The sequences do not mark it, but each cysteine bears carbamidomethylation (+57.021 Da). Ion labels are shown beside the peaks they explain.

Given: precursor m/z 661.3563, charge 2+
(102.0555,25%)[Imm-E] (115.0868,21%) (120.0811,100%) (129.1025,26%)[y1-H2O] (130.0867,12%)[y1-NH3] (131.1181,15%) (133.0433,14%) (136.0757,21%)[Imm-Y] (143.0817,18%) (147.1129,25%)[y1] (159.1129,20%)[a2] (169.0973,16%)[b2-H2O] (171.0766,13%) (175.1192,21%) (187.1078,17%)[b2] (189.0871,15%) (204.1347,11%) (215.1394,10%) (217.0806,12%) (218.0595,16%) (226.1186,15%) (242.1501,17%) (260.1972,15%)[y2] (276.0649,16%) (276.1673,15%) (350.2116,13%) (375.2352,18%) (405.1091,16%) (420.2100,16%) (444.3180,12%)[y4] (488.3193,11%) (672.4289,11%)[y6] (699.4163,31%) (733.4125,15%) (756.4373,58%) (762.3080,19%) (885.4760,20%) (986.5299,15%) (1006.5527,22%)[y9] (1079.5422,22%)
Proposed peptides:
* VSEGNYDIALIK (prob. 99%)
Modifications: none
Calculated monoisotopic mass: 1320.6925 Da
Mass error: +4.2 ppm
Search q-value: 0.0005
Protein: Plasma kallikrein (Klkb1, P26262)
Organism: Mus musculus
Observed mass: 1320.698 Da
Order taken from the database: V1-S2, G4-Y6, D7-I8, A9-L10
Probably co-isolated: AADKDTCFSTEGPNLVTR, 3+, precursor 661.32. Ions: 143.08 [b2] | 175.12 [y1] | 276.17 [y2] | 375.24 [y3] | 488.32 [y4] | 699.42 [y6] | 756.44 [y7] | 762.31 [b7] | 885.48 [y8] | 986.53 [y9]

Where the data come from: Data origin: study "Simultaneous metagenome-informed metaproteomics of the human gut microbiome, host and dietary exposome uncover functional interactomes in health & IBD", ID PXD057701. Species listed for the study: Homo sapiens and Mus musculus. The proteins underwent trypsin digestion. The data were collected using HCD fragmentation.